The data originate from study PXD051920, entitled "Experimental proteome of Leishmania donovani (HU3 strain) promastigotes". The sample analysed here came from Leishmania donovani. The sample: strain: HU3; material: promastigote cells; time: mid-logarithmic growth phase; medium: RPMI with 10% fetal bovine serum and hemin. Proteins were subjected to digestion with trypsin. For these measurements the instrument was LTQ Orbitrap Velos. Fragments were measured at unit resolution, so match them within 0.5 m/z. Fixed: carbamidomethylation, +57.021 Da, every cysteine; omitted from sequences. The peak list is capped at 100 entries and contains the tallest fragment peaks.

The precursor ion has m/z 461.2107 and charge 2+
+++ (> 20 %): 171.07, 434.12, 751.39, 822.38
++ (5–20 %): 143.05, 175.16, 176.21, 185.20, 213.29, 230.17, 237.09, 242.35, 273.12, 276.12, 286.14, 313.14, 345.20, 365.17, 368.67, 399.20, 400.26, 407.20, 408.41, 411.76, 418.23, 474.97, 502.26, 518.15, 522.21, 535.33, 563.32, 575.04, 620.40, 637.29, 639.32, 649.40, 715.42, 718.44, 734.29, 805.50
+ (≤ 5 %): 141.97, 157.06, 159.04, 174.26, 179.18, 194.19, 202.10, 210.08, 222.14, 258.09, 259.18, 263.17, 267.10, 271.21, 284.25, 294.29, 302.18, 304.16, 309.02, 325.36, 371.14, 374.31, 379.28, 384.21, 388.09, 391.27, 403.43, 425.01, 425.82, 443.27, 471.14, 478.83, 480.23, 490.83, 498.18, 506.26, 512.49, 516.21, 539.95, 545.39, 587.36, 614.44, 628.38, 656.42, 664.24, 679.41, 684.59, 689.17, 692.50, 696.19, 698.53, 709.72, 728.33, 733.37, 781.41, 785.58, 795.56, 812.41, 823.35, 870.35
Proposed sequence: VANDDMTR
ID confidence: 99%
Modified residues: none
Calculated monoisotopic mass: 920.4022 Da
Protein's organism: Leishmania donovani
Precursor neutral mass: 920.407 Da
Marked peaks:
175.16: y1
276.12: y2
407.20: y3
522.21: y4
637.29: y5
751.39: y6
822.38: y7
171.07: b2
734.29: y6-NH3
267.10: b3-H2O
498.18: b5-NH3
143.05: a2
823.35: y7 isotope